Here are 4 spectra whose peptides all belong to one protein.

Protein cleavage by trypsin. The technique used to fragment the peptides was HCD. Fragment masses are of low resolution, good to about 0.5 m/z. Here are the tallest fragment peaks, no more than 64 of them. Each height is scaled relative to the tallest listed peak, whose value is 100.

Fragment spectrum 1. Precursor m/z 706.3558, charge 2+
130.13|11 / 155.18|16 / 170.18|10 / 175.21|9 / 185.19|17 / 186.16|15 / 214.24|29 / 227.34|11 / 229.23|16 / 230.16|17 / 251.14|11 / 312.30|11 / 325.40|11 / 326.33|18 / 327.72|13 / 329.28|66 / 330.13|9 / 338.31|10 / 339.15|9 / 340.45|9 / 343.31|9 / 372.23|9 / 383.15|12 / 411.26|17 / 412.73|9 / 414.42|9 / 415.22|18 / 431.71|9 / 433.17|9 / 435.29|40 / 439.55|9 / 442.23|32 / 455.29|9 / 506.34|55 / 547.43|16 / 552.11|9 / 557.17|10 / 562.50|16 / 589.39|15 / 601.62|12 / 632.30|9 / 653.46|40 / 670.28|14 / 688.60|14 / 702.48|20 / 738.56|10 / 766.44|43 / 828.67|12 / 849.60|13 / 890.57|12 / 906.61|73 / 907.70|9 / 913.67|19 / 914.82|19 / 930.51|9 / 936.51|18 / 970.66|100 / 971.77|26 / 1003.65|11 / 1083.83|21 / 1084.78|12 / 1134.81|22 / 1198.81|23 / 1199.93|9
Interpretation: VNDLGFIM(+15.99)APYR 99%
Annotated peaks: 175.21 is y1 | 338.31 is y2 | 435.29 is y3 | 506.34 is y4 | 653.46 is y5 | 766.44 is y6 | 913.67 is y7 | 970.66 is y8 | 1083.83 is y9 | 1198.81 is y10 | 214.24 is b2 | 329.28 is b3 | 442.23 is b4 | 906.61 is b8 | 312.30 is b3-17 | 414.42 is a4 | 907.70 is b8 M+1 | 971.77 is y8 M+1 | 1084.78 is y9 M+1 | 1199.93 is y10 M+1

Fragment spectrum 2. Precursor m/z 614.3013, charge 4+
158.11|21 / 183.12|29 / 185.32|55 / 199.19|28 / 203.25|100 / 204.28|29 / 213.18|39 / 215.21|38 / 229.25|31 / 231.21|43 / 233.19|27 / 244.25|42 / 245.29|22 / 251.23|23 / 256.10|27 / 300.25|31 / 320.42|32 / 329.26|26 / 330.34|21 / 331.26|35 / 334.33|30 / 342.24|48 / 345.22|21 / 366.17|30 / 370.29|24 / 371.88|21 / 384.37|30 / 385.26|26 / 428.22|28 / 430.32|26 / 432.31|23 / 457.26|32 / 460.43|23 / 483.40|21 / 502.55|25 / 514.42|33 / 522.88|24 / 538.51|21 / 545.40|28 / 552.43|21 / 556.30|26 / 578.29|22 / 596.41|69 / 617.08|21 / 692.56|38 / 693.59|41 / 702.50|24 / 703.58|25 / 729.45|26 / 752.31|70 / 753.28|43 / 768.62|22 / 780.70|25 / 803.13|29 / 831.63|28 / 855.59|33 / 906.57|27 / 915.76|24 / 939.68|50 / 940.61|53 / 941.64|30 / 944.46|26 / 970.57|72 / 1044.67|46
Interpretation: RKGDPLLYTPDEVDYM(+15.99)DVSPK 99%
Annotated peaks: 244.25 is y2 | 331.26 is y3 | 430.32 is y4 | 545.40 is y5 | 692.56 is y6 | 855.59 is y7 | 970.57 is y8 | 342.24 is b3 | 457.26 is b4 | 229.25 is b4^2+ | 334.33 is b6^2+ | 780.70 is b7 | 1044.67 is b9 | 522.88 is b9^2+ | 693.59 is b12^2+

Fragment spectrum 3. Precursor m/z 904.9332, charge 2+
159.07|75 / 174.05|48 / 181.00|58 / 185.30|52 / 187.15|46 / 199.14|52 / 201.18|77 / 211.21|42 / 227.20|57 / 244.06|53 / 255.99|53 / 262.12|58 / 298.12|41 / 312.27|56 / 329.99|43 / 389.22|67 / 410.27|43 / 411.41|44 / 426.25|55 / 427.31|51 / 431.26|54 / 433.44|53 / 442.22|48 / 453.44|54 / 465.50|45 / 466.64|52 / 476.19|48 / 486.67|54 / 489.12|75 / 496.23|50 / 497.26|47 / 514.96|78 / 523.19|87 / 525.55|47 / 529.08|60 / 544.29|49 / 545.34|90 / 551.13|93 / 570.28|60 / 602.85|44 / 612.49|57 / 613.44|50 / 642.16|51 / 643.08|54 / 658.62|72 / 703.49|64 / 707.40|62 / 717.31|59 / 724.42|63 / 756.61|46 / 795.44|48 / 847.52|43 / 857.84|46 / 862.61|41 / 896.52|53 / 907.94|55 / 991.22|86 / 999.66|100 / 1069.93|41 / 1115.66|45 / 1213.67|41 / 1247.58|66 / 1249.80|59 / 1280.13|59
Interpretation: ALFTEFTPEVEPGEDK 99%
Annotated peaks: 262.12 is y2 | 545.34 is y5 | 999.66 is y9 | 1247.58 is y11 | 185.30 is b2 | 433.44 is b4 | 544.29 is b5-18

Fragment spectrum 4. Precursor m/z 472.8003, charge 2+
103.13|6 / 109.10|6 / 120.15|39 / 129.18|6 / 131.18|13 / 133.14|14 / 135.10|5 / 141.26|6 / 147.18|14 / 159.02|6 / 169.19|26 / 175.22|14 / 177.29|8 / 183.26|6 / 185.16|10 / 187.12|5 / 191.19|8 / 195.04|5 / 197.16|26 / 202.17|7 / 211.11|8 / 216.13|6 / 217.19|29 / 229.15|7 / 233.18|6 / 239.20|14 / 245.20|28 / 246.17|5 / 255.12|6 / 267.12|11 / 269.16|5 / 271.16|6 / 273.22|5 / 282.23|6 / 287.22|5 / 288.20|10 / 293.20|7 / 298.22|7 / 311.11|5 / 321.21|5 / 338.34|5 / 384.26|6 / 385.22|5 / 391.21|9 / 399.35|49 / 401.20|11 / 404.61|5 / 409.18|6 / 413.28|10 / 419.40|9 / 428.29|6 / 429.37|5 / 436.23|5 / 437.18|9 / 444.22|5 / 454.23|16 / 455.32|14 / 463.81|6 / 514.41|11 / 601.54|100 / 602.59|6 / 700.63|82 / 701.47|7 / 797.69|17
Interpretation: FPVSLLLR 99%
Annotated peaks: 175.22 is y1 | 288.20 is y2 | 401.20 is y3 | 514.41 is y4 | 601.54 is y5 | 700.63 is y6 | 797.69 is y7 | 399.35 is y7^2+ | 245.20 is b2 | 271.16 is y2-17 | 384.26 is y3-17 | 413.28 is b4-18 | 217.19 is a2 | 602.59 is y5 M+1 | 701.47 is y6 M+1

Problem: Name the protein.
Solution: DNA-directed RNA polymerase subunit beta (rpoB, Q9RVV9).

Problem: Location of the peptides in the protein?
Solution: FPVSLLLR (207-214), ALFTEFTPEVEPGEDK (225-240), VNDLGFIMAPYR (490-501), RKGDPLLYTPDEVDYMDVSPK (547-567).

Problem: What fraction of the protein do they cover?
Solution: 5% of the sequence (57 out of 1159 residues).